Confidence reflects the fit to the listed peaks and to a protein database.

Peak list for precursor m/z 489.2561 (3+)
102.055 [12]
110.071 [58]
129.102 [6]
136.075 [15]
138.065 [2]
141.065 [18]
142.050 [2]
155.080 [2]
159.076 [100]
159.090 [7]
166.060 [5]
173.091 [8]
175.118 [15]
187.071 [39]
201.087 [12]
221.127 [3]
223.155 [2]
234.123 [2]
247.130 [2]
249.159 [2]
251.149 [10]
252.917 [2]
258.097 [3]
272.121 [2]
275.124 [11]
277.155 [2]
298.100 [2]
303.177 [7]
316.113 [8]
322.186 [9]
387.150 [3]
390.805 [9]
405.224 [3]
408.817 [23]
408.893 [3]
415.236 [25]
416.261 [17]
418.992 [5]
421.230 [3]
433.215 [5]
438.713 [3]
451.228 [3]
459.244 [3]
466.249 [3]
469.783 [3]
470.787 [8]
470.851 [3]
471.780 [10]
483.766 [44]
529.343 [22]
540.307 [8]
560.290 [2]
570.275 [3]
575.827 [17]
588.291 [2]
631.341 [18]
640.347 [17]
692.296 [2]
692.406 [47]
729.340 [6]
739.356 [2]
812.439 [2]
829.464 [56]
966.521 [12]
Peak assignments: 175.118 [y1+ +R]; 303.177 [y2+ +Q]; 416.261 [y3+ +L]; 529.343 [y4+ +L]; 692.406 [y5+ +Y]; 829.464 [y6+ +H]; 415.236 [y6++]; 966.521 [y7+ +H]; 483.766 [y7++]; 540.307 [y8++ +I]; 575.827 [y9++ +A]; 640.347 [y10++ +E]; 187.071 [b2+ +DA]; 316.113 [b3+ +E]; 387.150 [b4+ +A]; 812.439 [y6-NH3+]; 631.341 [y10-H2O++]; 298.100 [b3-H2O+]; 159.076 [a2+]; 173.091 [internal AE-CO]; 201.087 [internal AE]; 223.155 [internal IH-CO]; 247.130 [internal HH-CO]; 249.159 [internal YL-CO]; 251.149 [internal IH]; 272.121 [internal AEA]; 275.124 [internal HH]; 277.155 [internal YL]; 322.186 [internal AIH]; 451.228 [internal EAIH]; 459.244 [internal AIHH]; 102.055 [immonium E]; 110.071 [immonium H]; 136.075 [immonium Y]
Best candidate: DAEAIHHYLLQR
Certainty: very high
Molecular formula: C65H100N20O19 | Calculated mass: 1464.7474 Da | Precursor mass error: -0.6 ppm | Intensity explained: 80% | Order not shown by the fragments: D1-A2

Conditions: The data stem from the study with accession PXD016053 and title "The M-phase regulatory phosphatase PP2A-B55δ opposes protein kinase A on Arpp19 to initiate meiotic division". Sample origin: Xenopus laevis. Proteolytic enzyme: trypsin. Spectrometer: Q Exactive Plus.